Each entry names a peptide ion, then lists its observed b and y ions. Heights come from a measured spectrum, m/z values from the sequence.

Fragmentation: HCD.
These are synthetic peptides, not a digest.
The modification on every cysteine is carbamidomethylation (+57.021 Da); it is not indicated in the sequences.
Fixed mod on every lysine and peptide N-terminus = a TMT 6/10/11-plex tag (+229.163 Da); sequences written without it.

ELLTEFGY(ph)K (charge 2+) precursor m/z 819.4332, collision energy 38
359.213	100	b1
376.276	87	y1
472.297	97	b2
585.381	56	b3
619.305	13	y2
676.327	41	y3
686.429	30	b4
815.471	43	b5
823.395	48	y4
952.438	11	y5
962.540	19	b6
1019.561	10	b7
1053.486	35	y6
1166.570	16	y7
1279.654	17	y8

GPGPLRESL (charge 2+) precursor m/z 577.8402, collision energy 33
132.102	23	y1
219.134	44	y2
287.192	100	b1
348.177	7	y3
384.244	5	b2
404.256	92	b6²⁺
434.748	9	y8²⁺
441.266	78	b3
468.777	55	b7²⁺
504.278	17	y4
512.293	55	b8²⁺
538.319	4	b4
651.403	50	b5
714.414	8	y6
771.436	6	y7
868.489	46	y8

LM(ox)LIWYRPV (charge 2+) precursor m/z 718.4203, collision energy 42
215.139	100	y2
343.254	84	b1
371.240	17	y3
490.290	26	b2
534.303	17	y4
603.374	26	b3
716.458	32	b4
720.383	26	y5
833.467	21	y6
902.537	11	b5
946.551	25	y7

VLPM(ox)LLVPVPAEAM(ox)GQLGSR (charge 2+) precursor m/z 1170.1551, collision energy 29
175.119	3	y1
319.172	2	y3
329.239	37	b1
432.257	2	y4
442.323	100	b2
539.375	2	b3
560.315	1	y5
617.337	3	y6
686.411	5	b4
799.495	10	b5
835.409	7	y8
912.579	27	b6
949.497	5	y18²⁺
964.452	1	y9
1006.039	4	y19²⁺
1011.647	62	b7
1132.542	17	y11
1207.769	12	b9
1231.610	2	y12
1328.663	87	y13
1427.731	19	y14
1504.901	3	b12
1540.815	9	y15
1653.899	3	y16
1800.935	1	y17
1897.987	20	y18

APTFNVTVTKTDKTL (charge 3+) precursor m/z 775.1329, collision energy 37
301.207	10	b1
582.374	13	y6²⁺
590.407	100	y3
632.897	30	y7²⁺
682.432	16	y8²⁺
705.434	19	y4
732.956	23	y9²⁺
759.458	26	b10²⁺
782.490	10	y10²⁺
806.482	33	y5
809.982	10	b11²⁺
859.488	30	b6
867.496	66	b12²⁺
960.535	17	b7
1059.604	8	b8
1160.651	3	b9
1163.740	11	y6
1264.788	20	y7
1363.856	7	y8
1464.904	16	y9
1563.972	4	y10